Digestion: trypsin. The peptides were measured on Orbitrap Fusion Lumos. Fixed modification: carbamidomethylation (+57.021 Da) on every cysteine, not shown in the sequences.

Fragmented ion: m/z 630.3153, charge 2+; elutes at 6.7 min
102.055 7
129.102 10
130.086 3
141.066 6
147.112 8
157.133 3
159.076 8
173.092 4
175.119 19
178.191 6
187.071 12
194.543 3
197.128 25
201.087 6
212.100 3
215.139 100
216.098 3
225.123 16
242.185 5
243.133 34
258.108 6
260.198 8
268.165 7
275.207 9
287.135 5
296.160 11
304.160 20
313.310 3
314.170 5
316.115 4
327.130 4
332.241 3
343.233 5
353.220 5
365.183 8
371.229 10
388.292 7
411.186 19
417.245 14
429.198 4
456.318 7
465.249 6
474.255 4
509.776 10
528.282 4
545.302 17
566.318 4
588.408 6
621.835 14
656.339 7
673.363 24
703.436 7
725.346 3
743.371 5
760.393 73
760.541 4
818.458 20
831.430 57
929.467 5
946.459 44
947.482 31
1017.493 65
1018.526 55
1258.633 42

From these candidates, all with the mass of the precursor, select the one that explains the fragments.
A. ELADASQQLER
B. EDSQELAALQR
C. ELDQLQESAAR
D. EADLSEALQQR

Candidate A: ELADASQQLER.

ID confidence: 0.99
Annotation: a1 at 102.055 | int AS-H2O at 141.066 | int AS at 159.076 | y1 at 175.119 | int AD at 187.071 | a2 at 215.139 | int SQ at 216.098 | b2-H2O at 225.123 | b2 at 243.133 | int ADA at 258.108 | y2-NH3 at 287.135 | b3-H2O at 296.160 | y2 at 304.160 | b3 at 314.170 | b4-H2O at 411.186 | y3 at 417.245 | b4 at 429.198 | y4 at 545.302 | y5-NH3 at 656.339 | y5 at 673.363 | y6-NH3 at 743.371 | y6 at 760.393 | y7 at 831.430 | y8 at 946.459 | y9 at 1017.493